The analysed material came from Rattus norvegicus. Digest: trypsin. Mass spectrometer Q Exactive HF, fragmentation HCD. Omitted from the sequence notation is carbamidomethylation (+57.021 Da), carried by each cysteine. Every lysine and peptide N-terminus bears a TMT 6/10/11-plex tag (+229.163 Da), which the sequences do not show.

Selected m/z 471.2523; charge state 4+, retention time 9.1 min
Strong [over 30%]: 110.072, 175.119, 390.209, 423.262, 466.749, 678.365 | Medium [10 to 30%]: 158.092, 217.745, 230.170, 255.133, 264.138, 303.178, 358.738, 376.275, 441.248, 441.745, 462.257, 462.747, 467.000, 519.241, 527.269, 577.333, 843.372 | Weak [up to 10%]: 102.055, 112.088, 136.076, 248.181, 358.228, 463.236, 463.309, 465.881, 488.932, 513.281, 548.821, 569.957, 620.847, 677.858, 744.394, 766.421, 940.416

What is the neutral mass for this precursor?
Result 1880.980 Da; calc: (m/z − 1.00728) × 4.

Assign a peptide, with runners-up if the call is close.
KEEPPGGSDHSGAR
Estimated probability: 99%

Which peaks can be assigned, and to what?
175.119  y1
303.178  y3
390.209  y4
527.269  y5
264.138  y5++
843.372  y9
940.416  y10
519.241  y11++
358.738  b2++
423.262  b3++
548.821  b6++
577.333  b7++
620.847  b8++
678.365  b9++
569.957  b13+++
158.092  y1-NH3
255.133  y5-H2O++
466.749  p-H2O++++
467.000  p-NH3++++
102.055  E immonium
110.072  H immonium
112.088  R-NH3 immonium
230.170  tag ion